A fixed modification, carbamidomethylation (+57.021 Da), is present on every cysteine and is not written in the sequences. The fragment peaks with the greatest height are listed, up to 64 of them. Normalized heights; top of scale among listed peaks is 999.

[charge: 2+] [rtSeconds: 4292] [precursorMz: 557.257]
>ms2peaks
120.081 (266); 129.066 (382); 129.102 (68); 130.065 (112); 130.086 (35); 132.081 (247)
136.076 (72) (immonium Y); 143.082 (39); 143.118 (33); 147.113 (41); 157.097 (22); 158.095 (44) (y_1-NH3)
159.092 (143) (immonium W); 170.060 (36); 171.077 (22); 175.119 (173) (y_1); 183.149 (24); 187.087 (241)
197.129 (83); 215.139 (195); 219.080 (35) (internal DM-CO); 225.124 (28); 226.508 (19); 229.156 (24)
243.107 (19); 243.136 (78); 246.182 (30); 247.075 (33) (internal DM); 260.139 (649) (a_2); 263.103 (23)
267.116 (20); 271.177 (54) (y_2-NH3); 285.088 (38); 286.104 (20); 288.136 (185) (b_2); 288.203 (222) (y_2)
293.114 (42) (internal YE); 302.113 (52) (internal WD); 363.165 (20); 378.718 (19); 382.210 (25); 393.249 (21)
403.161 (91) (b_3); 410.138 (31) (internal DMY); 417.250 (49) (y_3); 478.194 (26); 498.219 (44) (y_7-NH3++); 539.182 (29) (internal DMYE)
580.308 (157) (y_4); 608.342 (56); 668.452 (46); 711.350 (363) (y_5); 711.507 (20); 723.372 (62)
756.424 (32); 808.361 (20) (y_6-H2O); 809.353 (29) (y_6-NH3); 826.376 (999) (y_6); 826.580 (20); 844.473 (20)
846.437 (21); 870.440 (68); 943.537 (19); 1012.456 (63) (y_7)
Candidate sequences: {"TWDMYELR": "99%"}
Modifications: none
Theoretical neutral mass: 1112.4961 Da
Bonds covered: 7 of 7
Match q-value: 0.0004
Residues the ladder does not order: none

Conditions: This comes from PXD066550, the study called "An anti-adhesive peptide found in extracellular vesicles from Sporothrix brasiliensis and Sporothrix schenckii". Sample from Sporothrix sp. The proteins were cleaved with trypsin. Spectra from Orbitrap Exploris 480, fragmentation method HCD.